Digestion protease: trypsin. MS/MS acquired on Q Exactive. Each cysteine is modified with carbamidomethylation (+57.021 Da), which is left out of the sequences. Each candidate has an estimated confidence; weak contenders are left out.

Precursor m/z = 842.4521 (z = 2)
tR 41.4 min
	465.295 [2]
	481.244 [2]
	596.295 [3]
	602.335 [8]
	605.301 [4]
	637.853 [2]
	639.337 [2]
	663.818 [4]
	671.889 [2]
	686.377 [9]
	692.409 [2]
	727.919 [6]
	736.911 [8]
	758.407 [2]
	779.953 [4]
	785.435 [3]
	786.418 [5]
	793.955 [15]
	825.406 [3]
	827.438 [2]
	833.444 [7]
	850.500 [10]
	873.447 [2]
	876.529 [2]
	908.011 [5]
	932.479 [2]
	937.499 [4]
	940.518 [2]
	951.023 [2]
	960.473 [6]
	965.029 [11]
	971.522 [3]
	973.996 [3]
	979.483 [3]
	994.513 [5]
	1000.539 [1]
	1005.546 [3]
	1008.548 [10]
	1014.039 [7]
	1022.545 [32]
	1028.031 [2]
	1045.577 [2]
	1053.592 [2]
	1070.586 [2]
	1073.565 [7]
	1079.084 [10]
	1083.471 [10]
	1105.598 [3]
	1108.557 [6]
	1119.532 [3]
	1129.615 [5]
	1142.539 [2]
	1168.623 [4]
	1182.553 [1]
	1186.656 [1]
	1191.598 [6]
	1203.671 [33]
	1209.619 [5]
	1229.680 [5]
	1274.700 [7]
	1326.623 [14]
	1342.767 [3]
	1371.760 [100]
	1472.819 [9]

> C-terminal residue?
The residue is lysine (K).

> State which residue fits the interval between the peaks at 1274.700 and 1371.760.
The gap comes to 97.060. The residue that fits is proline (P), residue mass 97.053.

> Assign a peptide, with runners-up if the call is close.
NPTPAPTEALFLLN[+0.9840]GK
Conf.: 90%

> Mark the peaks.
b5: 481.244
y11 2+: 602.335
y12 2+: 637.853
y13 2+: 686.377
y6: 692.409
y14 2+: 736.911
y15 2+: 785.435
precursor-H2O 2+: 833.444
y8: 876.529
y9: 1005.546
y11-NH3: 1186.656
y11: 1203.671
y12: 1274.700
y13: 1371.760
y14: 1472.819

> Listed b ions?
b5.

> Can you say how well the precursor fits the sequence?
The calculated value is m/z 842.4512, and the resulting error is +1.0 ppm.